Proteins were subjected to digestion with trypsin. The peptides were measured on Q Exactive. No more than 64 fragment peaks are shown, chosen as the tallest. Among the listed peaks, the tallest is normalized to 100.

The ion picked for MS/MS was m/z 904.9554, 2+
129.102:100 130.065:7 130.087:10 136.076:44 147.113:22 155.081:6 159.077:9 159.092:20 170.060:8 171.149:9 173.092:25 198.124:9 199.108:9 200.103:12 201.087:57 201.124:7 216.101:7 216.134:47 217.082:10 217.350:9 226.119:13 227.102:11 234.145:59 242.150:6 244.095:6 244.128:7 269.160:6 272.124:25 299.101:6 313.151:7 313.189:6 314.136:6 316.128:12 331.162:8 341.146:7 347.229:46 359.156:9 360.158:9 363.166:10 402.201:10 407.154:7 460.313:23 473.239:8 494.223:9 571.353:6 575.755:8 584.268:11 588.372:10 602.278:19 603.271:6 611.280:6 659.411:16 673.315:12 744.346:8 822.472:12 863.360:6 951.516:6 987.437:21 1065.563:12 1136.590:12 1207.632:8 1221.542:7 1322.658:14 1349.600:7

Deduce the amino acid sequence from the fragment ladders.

For precursor m/z 904.9554 and charge 2+: neutral mass 1807.896 Da.

The y series is read from the C-terminus and starts from water plus a proton (19.018):
y1 147.113: +128.095 = K
y2 234.145: +87.032 = S
y3 347.229: +113.084 = L/I
y4 460.313: +113.084 = L/I
y5 588.372: +128.059 = Q
y6 659.411: +71.039 = A
y7 822.472: +163.061 = Y
y8 951.516: +129.044 = E
y9 1065.563: +114.047 = N
y10 1136.590: +71.027 = A
y11 1207.632: +71.042 = A
y12 1322.658: +115.026 = D
The gap from the last y ion to the whole peptide (MH+) is 486.25, which corresponds to residues left unassigned

The b ladder begins at 1.007 (a proton) and is read from the N-terminus:
b2 201.087: +200.080 = a gap, perhaps A + E, or C + P
b3 272.124: +71.037 = A
b4 359.156: +87.032 = S
b6 602.278: +243.122 = a gap, perhaps D + K, or R + S
b7 673.315: +71.037 = A
b8 744.346: +71.031 = A
b10 987.437: +243.091 = a gap, perhaps D + Q, or E + N, or G + W
b12 1221.542: +234.105 = a gap, perhaps A + Y, or F + S, or H + P
b13 1349.600: +128.058 = Q

b 359.156 plus y 1322.658 differs from the neutral mass plus two protons by 128.10 = K

Putting the steps together: [gap 200.080]ASKDAANEYAQLLSK. This is not a full sequence. Leu and Ile weigh the same, so both are written L.

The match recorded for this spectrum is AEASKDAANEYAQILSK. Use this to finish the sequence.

200.080 = AE (calculated 200.080)
Peptide mass: 1807.895 Da (calculated).

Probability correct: 0.99
Peak identities: y1-H2O = 129.102; y1-NH3 = 130.087; imm. Y = 136.076; y1 = 147.113; int. AS = 159.077; a2 = 173.092; int. AQ = 200.103; b2 = 201.087; int. LS = 201.124; y2-H2O = 216.134; y2 = 234.145; int. QI = 242.150; int. NE = 244.095; a3 = 244.128; b3 = 272.124; int. AQI = 313.189; a4 = 331.162; b4-H2O = 341.146; y3 = 347.229; b4 = 359.156; int. YAQ = 363.166; int. ASKD = 402.201; int. NEY = 407.154; y4 = 460.313; b10++ = 494.223; b11++ = 575.755; b6-H2O = 584.268; y5 = 588.372; b6 = 602.278; y6 = 659.411; b7 = 673.315; b8 = 744.346; y7 = 822.472; y8 = 951.516; b10 = 987.437; y9 = 1065.563; y10 = 1136.590; y11 = 1207.632; b12 = 1221.542; y12 = 1322.658; b13 = 1349.600